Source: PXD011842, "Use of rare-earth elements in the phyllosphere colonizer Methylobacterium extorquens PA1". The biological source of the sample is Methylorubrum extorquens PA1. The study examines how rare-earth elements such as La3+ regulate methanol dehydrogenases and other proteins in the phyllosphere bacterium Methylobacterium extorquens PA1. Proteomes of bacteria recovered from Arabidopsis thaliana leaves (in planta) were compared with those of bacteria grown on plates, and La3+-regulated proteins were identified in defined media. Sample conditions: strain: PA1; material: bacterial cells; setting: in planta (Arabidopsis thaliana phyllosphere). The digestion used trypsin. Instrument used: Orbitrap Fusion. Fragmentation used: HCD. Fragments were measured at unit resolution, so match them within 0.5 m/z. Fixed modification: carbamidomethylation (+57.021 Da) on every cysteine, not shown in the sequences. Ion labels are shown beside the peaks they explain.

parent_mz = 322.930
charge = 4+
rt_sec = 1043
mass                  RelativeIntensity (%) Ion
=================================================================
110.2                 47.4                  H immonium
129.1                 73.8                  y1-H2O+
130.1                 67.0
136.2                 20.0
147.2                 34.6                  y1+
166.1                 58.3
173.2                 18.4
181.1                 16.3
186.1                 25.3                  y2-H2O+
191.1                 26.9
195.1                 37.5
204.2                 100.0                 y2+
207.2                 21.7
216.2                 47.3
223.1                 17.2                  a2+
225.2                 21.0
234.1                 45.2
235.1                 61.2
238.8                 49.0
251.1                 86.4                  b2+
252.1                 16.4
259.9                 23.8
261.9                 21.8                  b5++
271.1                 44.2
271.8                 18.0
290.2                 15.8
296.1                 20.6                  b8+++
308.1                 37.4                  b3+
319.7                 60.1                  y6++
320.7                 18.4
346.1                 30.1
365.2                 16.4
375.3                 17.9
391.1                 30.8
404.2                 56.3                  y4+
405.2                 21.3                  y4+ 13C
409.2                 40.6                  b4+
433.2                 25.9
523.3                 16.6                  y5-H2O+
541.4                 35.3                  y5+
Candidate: IHGTLEPHSIGK [near certain]
Theoretical neutral mass: 1287.6935 Da | Cleavages seen: 9 of 11 | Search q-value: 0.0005 | Neutral mass: 1287.691 Da | Residues the ladder does not order: I1-H2, S9-I10